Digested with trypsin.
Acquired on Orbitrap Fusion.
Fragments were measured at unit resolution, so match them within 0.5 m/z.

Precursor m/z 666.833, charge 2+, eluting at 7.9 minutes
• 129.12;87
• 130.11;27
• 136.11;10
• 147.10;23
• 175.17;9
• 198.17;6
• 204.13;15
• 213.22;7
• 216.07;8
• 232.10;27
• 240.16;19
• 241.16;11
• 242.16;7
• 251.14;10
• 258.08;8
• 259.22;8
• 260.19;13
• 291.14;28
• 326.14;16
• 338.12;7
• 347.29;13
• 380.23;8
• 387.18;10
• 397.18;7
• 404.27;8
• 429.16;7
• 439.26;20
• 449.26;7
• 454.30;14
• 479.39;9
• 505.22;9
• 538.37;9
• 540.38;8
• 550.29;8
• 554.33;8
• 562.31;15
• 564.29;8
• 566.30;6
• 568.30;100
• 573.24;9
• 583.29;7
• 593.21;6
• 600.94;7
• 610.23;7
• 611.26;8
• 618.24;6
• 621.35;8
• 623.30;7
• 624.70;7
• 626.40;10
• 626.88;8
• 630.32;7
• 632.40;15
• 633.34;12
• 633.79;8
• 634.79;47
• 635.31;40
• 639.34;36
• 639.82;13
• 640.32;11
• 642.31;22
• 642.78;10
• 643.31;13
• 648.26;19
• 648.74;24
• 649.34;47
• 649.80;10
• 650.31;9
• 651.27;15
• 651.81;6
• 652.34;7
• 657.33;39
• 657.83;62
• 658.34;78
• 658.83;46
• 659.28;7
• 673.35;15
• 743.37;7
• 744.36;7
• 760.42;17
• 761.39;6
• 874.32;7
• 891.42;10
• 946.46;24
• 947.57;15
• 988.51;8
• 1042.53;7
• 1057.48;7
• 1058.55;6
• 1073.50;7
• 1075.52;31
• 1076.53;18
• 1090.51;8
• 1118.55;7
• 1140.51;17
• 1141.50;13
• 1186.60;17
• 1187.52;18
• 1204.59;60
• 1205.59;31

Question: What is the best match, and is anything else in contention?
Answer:
  KEEWQNNGSLK	almost certain

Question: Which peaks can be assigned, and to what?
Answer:
129.12 y1-H2O
147.10 y1
240.16 b2-H2O
258.08 b2
260.19 y2
347.29 y3
387.18 b3
404.27 y4
538.37 y9++
573.24 b4
632.40 y6
657.83 prec-H2O++
743.37 y7-NH3
760.42 y7
761.39 y7 iso1
946.46 y8
947.57 y8 iso1
1057.48 y9-H2O
1073.50 b9
1075.52 y9
1076.53 y9 iso1
1186.60 b10
1187.52 y10-NH3
1204.59 y10
1205.59 y10 iso1

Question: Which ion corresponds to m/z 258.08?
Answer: m/z 258.08 = b2; the first 2 residues (KE), charge 1+.

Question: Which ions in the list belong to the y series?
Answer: y1, y2, y3, y4, y6, y7, y8, y9 and y10.

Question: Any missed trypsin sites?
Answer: missed=1; after K1.